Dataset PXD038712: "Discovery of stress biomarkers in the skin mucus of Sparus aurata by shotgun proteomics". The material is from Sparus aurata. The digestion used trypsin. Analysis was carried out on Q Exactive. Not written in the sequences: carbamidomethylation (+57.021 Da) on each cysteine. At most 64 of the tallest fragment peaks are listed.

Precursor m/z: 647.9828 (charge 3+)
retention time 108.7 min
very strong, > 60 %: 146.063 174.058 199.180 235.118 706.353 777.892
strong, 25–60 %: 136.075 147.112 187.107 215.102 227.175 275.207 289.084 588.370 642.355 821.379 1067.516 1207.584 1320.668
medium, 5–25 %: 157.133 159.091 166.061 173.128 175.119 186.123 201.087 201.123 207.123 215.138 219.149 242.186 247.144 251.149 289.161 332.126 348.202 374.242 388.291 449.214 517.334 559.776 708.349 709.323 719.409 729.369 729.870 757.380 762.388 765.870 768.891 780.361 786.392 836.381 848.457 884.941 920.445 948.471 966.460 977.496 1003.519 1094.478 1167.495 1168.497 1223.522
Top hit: [Acetyl]-MDVPHLTEEEMAEIKK [99%]
Molecular formula: C83H136N20O29S2; Monoisotopic mass: 1940.9224 Da; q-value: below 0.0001; Protein: BCL10 immune signaling adaptor (bcl10, A0A671VIF3); Protein positions: 1-16; Neutral mass: 1940.927 Da
Ions assigned: a_1+ = 146.06; y_1+ = 147.11; b_1+ = 174.06; y_2+ = 275.21; b_2+ = 289.08; EMA internal = 332.13; PHL internal = 348.20; y_3+ = 388.29; DVPH internal = 449.21; y_4+ = 517.33; y_5+ = 588.37; y_6+ = 719.41; y_12++ = 729.37; y_12++ iso1 = 729.87; y_13-H2O++ = 768.89; y_13++ = 777.89; y_7+ = 848.46; y_15++ = 884.94; y_8+ = 977.50; b_9+ = 1094.48; y_10+ = 1207.58; b_10+ = 1223.52; y_11+ = 1320.67
Likely co-fragmented peptide: IIFVDPSM[Oxidation]TVR, charge 2, m/z 647.35; its peaks: y_1+ = 175.12; b_2+ = 227.18; b_3+ = 374.24; y_6+ = 706.35; y_7+ = 821.38; y_8+ = 920.45; y_9+ = 1067.52